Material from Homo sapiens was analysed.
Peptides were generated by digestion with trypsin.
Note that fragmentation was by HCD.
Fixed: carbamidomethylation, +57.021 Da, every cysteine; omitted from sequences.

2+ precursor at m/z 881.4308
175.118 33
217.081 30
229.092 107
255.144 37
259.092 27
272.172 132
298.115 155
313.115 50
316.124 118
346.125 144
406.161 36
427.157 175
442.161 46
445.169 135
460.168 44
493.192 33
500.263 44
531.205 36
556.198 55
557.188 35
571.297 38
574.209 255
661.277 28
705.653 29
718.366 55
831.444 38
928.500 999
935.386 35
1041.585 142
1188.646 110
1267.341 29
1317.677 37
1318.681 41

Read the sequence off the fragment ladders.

Precursor neutral mass is 1760.847 Da (m/z 881.4308, charge state 2+).

y series, C-terminal end first, starting from the mass of water plus a proton (19.018):
y1 175.118: +156.100 = R
y2 272.172: +97.054 = P
y4 500.263: +228.091 = perhaps M + P, or N + N (order unknown)
y5 571.297: +71.034 = A
y6 718.366: +147.069 = F
y7 831.444: +113.078 = L/I
y8 928.500: +97.056 = P
y9 1041.585: +113.085 = L/I
y10 1188.646: +147.061 = F
y11 1317.677: +129.031 = E
Gap between the last y ion and the whole peptide (MH+): 444.18 = a gap, left open

b ions in order from the N-terminus, measured from a proton (1.007):
b2 229.092: +228.085 = perhaps M + P, or N + N (order unknown)
b3 316.124: +87.032 = S
b4 445.169: +129.045 = E
b5 574.209: +129.040 = E

Sequence with mass gaps: (228.085 Da)SEEFLPLFA(228.091 Da)PR. L is written for L/I.

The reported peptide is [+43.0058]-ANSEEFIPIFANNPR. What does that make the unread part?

[+43.0058]-AN accounts for the 228.085 gap (calc. 228.086).
NN accounts for the 228.091 gap (calc. 228.086).
The whole peptide comes to 1760.848 Da, against 1760.847 measured.

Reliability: 99%
Peak identities: y1 at 175.118, y2 at 272.172, y4 at 500.263, y5 at 571.297, y6 at 718.366, y7 at 831.444, y8 at 928.500, y9 at 1041.585, y10 at 1188.646, y11 at 1317.677, b2 at 229.092, b3 at 316.124, b4 at 445.169, b5 at 574.209, y2-NH3 at 255.144, b3-H2O at 298.115, b4-H2O at 427.157, b5-H2O at 556.198, b5-NH3 at 557.188, internal-SE at 217.081, internal-EE at 259.092, internal-SEE at 346.125, internal-EEF at 406.161, internal-NSEE at 460.168, internal-SEEF at 493.192, y11 isotope at 1318.681